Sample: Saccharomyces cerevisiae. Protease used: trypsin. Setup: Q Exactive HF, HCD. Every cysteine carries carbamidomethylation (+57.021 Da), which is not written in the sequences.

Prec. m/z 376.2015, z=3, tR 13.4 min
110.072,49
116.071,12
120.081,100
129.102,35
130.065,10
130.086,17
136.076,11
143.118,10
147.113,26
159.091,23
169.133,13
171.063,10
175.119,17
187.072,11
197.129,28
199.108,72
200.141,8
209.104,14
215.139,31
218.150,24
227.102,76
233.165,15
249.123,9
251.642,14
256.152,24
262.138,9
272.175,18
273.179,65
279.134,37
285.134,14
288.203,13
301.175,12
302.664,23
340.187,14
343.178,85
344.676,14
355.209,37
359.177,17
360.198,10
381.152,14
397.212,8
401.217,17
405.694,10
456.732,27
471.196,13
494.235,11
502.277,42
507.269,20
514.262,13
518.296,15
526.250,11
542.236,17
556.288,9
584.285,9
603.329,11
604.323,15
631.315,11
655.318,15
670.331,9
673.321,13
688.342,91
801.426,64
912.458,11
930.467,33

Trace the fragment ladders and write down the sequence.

The neutral mass of the precursor (m/z 376.2015, 3+) is 1125.583 Da.

The y series is read from the C-terminus and starts from water plus a proton (19.018):
y1 147.113: +128.095 = K
y2 218.150: +71.037 = A
y3 355.209: +137.059 = H
y4 502.277: +147.068 = F
y5 631.315: +129.038 = E
y6 688.342: +57.027 = G
y7 801.426: +113.084 = L/I
y8 930.467: +129.041 = E
Gap between the last y ion and the whole peptide (MH+): 196.12 = a gap (could be P + V, in either order)

Result: [196.12 Da]ELGEFHAK, incomplete where a mass is shown. I and L are not distinguished.

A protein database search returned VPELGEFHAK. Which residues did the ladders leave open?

VP weighs 196.121, for the gap of 196.12.
The whole peptide comes to 1125.582 Da, against 1125.583 measured.

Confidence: very strong, 99%
Peak identities: y1 +K at 147.113, y2 +A at 218.150, y3 +H at 355.209, y4 +F at 502.277, y4^2 at 251.642, y5 +E at 631.315, y6 +G at 688.342, y6^2 at 344.676, y7 +L at 801.426, y7^2 at 401.217, y8 +E at 930.467, y9^2 +P at 514.262, y9^3 at 343.178, b2 +VP at 197.129, y1-18 at 129.102, y1-17 at 130.086, y2-18 at 200.141, y6-18 at 670.331, y8-18 at 912.458, y8-18^2 at 456.732, a2 at 169.133, internal GE at 187.072, internal PE-28 at 199.108, internal HA at 209.104, internal PE at 227.102, internal FH at 285.134, internal PEL at 340.187, internal PELG at 397.212, internal GEFH at 471.196, internal PELGE at 526.250, internal PELGEF at 673.321, imm(H) at 110.072, imm(F) at 120.081